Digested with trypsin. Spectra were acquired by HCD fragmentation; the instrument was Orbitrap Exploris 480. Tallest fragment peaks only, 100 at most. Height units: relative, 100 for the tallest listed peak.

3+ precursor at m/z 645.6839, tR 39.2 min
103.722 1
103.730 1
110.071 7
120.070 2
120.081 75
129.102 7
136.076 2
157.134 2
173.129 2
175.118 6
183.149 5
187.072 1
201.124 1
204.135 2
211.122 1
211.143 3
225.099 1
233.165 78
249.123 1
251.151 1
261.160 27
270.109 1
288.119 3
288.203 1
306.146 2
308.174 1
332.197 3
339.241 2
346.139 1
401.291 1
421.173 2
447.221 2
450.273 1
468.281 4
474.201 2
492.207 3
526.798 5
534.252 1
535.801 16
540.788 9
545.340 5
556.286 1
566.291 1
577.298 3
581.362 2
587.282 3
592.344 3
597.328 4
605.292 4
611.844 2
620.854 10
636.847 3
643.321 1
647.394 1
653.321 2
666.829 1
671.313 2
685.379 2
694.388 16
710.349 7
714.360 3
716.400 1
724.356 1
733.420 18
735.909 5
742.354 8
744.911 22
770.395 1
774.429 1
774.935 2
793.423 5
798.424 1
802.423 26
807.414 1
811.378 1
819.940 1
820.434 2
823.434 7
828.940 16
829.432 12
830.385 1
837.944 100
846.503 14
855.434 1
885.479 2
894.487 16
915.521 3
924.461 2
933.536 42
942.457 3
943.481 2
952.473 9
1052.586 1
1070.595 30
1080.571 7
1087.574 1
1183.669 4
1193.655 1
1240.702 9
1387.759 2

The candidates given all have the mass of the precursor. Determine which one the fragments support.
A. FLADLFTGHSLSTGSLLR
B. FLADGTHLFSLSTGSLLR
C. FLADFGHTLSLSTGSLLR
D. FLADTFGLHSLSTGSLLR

D = FLADTFGLHSLSTGSLLR. b and y ions matched to peaks: 17 for A, 19 for B, 15 for C and 22 for D.

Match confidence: confident, 99%
Marked peaks:
837.944  y16^2
233.165  a2
120.081  imm F
933.536  y9
1070.595  y10
261.160  b2
802.423  y15^2
744.911  y14^2
733.420  y7
535.801  y10^2
828.940  y16-H2O^2
894.487  y17^2
694.388  y13^2
846.503  y8
829.432  y16-NH3^2
620.854  y12^2
1240.702  y12
110.071  imm H
175.118  y1
545.340  y5
526.798  y10-H2O^2
793.423  y15-H2O^2
735.909  y14-H2O^2
1183.669  y11
592.344  y11^2
288.119  int ADT
915.521  y9-H2O
332.197  b3
421.173  int DTFG
685.379  y13-H2O^2
611.844  y12-H2O^2
306.146  int TFG
885.479  y17-H2O^2
447.221  b4
173.129  int SL-CO
1387.759  y13
1052.586  y10-H2O
270.109  int ADT-H2O
308.174  int GLH
201.124  int SL
716.400  y7-NH3
187.072  int AD
288.203  y2
225.099  int HS
401.291  y3
249.123  int TF
251.151  int LH